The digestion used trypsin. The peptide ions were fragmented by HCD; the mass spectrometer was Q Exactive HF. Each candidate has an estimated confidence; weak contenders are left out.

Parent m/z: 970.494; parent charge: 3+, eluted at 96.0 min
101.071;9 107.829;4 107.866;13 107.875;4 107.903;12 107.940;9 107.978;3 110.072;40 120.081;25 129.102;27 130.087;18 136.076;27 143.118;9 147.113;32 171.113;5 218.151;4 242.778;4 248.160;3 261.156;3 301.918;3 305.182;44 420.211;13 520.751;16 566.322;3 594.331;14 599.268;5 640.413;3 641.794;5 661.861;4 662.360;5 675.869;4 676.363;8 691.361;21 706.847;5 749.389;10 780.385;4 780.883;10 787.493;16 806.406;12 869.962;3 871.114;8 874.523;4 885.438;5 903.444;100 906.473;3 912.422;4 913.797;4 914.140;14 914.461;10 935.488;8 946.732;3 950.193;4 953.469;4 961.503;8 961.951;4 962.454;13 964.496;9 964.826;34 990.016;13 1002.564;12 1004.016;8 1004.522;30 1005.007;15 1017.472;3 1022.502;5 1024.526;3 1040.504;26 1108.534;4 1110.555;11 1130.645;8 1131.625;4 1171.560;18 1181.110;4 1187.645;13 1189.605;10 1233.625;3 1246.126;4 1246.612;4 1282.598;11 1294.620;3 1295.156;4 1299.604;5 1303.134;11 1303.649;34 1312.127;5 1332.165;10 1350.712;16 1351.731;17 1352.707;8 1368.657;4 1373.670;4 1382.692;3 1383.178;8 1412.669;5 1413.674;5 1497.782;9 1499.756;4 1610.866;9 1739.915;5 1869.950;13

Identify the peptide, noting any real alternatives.
#1 GIVTRLFSQQGYFLQMHPDGTIDGTK (firm)

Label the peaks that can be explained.
101.071 [immonium Q]; 110.072 [immonium H]; 120.081 [immonium F]; 129.102 [y1-H2O]; 130.087 [y1-NH3]; 136.076 [immonium Y]; 143.118 [a2]; 147.113 [y1]; 171.113 [b2]; 248.160 [y2]; 305.182 [y3]; 420.211 [y4]; 520.751 [y10++]; 594.331 [b11++]; 599.268 [internal PDGTID]; 640.413 [b6]; 641.794 [y12-NH3++]; 675.869 [b12++]; 691.361 [y7]; 706.847 [y13++]; 749.389 [b13++]; 780.385 [y14++]; 787.493 [b7]; 869.962 [b15++]; 874.523 [b8]; 885.438 [y9-H2O]; 903.444 [y9]; 913.797 [y24+++]; 935.488 [b16++]; 964.496 [p-H2O+++]; 964.826 [p-NH3+++]; 1002.564 [b9]; 1004.016 [b17++]; 1022.502 [y10-H2O]; 1040.504 [y10]; 1130.645 [b10]; 1171.560 [y11]; 1187.645 [b11]; 1282.598 [y12-NH3]; 1294.620 [b23-NH3++]; 1299.604 [y12]; 1303.134 [b23++]; 1312.127 [y23-NH3++]; 1350.712 [b12]; 1373.670 [b25-NH3++]; 1412.669 [y13]; 1413.674 [y13 iso1]; 1497.782 [b13]; 1610.866 [b14]; 1869.950 [b16]